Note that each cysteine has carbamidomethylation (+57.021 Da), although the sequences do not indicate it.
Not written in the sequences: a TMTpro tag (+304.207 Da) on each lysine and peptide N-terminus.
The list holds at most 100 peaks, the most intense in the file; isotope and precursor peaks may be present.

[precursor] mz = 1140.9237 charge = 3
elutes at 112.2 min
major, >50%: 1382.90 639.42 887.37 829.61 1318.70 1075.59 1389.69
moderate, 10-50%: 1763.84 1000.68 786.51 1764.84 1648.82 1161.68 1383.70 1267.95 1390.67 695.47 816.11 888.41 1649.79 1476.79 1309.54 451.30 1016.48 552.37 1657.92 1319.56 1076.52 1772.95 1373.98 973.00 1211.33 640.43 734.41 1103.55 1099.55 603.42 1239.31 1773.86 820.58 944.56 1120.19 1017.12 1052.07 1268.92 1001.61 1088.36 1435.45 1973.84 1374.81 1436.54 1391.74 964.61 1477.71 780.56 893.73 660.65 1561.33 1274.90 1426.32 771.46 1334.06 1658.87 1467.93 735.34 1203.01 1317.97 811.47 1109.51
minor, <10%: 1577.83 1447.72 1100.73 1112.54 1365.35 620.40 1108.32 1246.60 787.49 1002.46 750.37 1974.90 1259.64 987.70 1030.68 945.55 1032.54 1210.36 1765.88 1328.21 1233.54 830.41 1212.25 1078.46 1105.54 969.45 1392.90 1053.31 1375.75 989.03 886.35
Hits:
1. WENPLMGWASTADPLSNM(ox)VLTFSTK (99%)
Mods: oxidation on M18; Chemical formula: C142[13C]14H240N32[15N]4O45S2; Precursor mass error: +3.0 ppm; Explained intensity: 69%; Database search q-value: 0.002; Source protein: NADH dehydrogenase [ubiquinone] iron-sulfur protein 4, mitochondrial (NDUFS4, O43181); Protein positions: 107-131; Neutral mass: 3419.749 Da; Stretches of unproven order: W1-E2, P4-L5, G7-W8, P14-L15, S16-N17
Labelled peaks:
y1	451.30
y2	552.37
b2	620.40
y3	639.42
y3 isotope	640.43
b3	734.41
b3 isotope	735.34
y4	786.51
y4 isotope	787.49
b12-H2O^2+	816.11
y12^2+	829.61
y13^2+ or y5	887.37
b5	944.56
b5 isotope	945.55
y15^2+	973.00
b15^2+	987.70
y6	1000.68
y6 isotope	1001.61
y16^2+	1016.48
y17^2+	1052.07
b6	1075.59
b6 isotope	1076.52
b17^2+	1088.36
y7	1099.55
y7 isotope	1100.73
b18^2+	1161.68
b19^2+	1211.33
y20^2+	1239.31
y8	1246.60
b20^2+	1267.95
b8	1318.70
b8 isotope	1319.56
b22-H2O^2+	1382.90
b9	1389.69
b9 isotope	1390.67
b23-H2O^2+	1426.32
b23^2+	1435.45
y10	1447.72
b10	1476.79
b10 isotope	1477.71
b11	1577.83
b12	1648.82
b12 isotope	1649.79
y12	1657.92
y12 isotope	1658.87
b13	1763.84
b13 isotope	1764.84
y13	1772.95
y13 isotope	1773.86

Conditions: Source species: Homo sapiens. Sample details: material: retina (macular punch inferior to fovea); mixed in multiplex: post-mortem interval 12 h and 18 h, 7 donors; fraction: high pH fraction 35% acetonitrile. The protease here was trypsin. Acquired on Orbitrap Eclipse with CID. Fragments were measured at unit resolution, so match them within 0.5 m/z.